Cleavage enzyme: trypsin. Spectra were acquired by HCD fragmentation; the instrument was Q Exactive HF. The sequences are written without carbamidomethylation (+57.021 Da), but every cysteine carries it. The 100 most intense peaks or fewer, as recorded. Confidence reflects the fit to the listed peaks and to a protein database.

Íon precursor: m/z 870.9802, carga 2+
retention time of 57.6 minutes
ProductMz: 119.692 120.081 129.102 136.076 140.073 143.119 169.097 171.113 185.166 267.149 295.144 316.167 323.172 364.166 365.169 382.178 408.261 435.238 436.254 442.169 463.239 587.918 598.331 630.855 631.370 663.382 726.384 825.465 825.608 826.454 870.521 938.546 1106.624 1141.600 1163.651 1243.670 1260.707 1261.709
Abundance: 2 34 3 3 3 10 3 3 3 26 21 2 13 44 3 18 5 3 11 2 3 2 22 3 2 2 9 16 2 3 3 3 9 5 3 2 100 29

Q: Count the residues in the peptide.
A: 16 residues in total.

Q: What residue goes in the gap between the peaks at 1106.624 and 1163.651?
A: That is a gap of 57.027, so it matches glycine (G) (residue mass 57.021).

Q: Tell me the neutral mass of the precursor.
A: The m/z less the proton mass (1.00728), all multiplied by 2, is 1739.946 Da.

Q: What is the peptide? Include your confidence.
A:
- FFSVPGPAIVQPTPQR - 99%

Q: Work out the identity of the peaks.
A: immonium F 120.081; int(PA) 169.097; a2 267.149; b2 295.144; int(PGPA) 323.172; b3-H2O 364.166; b3-H2O iso1 365.169; b3 382.178; int(PGPAI) 436.254; b4-H2O 463.239; y5 598.331; y12²⁺ 630.855; y6 726.384; y7 825.465; y8 938.546; y10 1106.624; y11 1163.651; y12-NH3 1243.670; y12 1260.707; y12 iso1 1261.709

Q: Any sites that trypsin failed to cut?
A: No, none.

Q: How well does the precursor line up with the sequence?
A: Calculation gives m/z 870.9752, hence an error of +5.7 ppm.